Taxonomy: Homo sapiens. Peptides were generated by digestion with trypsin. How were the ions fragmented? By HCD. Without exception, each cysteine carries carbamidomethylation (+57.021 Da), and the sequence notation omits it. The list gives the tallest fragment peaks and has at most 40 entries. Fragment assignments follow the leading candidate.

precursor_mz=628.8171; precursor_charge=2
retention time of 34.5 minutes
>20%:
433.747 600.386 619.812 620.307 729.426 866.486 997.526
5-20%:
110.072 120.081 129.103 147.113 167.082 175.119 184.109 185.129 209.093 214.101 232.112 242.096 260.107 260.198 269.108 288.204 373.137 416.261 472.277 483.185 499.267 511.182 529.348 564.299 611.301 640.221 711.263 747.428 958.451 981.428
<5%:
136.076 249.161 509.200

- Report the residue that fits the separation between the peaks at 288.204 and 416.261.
  The peaks are 128.057 apart, matching glutamine (Q) with residue mass 128.059.

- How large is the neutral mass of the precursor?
  1255.620 Da, where the mass equals 2 times (m/z − 1.00728).

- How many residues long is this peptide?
  Residues: 10.

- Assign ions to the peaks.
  {"y1": 175.119, "y2": 288.204, "y3": 416.261, "y4": 529.348, "y5": 600.386, "y6": 729.426, "y7": 866.486, "y7(2+)": 433.747, "y8": 997.526, "y8(2+)": 499.267, "b2": 260.107, "b2-H2O": 242.096, "b3-H2O": 373.137, "b4-NH3": 511.182, "b5-NH3": 640.221, "b6-NH3": 711.263, "a2": 232.112, "prec-H2O(2+)": 619.812, "prec-NH3(2+)": 620.307, "AL internal": 185.129, "MH internal": 269.108, "imm. H": 110.072}

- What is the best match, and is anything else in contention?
  * QMMHEALQLR (99%)

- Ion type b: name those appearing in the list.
  b2.